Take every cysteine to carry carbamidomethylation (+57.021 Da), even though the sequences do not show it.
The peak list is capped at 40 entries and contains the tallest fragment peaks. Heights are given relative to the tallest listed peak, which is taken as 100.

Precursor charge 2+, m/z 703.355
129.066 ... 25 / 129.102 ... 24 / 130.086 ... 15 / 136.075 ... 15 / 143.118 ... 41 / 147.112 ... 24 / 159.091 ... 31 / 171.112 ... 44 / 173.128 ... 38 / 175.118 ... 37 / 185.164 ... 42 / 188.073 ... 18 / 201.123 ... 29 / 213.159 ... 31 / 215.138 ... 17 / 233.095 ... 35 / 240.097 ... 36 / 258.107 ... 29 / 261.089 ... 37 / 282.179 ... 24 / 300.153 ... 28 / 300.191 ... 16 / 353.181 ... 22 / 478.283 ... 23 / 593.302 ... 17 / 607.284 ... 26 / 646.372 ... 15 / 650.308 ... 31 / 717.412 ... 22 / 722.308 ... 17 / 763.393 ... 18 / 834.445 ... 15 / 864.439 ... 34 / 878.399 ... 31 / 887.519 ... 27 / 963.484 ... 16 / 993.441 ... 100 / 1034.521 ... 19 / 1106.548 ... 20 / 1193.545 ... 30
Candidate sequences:
1. GLEIETLTASSER (good)
2. MEEQGLADASLLK via the M+1 peak (speculative)
PTMs: none
Molecular formula: C58H100N16O24
Bond coverage: 6 of 12
Stretches of unproven order: G1-L2, I4-E5, T8-E12
Identified fragments under the best match: {"175.12": "y1", "650.31": "y6", "763.39": "y7", "864.44": "y8", "171.11": "b2", "300.15": "b3", "143.12": "a2"}

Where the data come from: Organism: Mus musculus. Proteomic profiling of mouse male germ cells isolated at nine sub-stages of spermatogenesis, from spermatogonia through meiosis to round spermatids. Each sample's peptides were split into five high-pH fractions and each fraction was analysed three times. Experimental condition: material: male germ cells; fraction: fraction 1. enzyme=trypsin. Note that the data were acquired on Q Exactive HF with HCD fragmentation.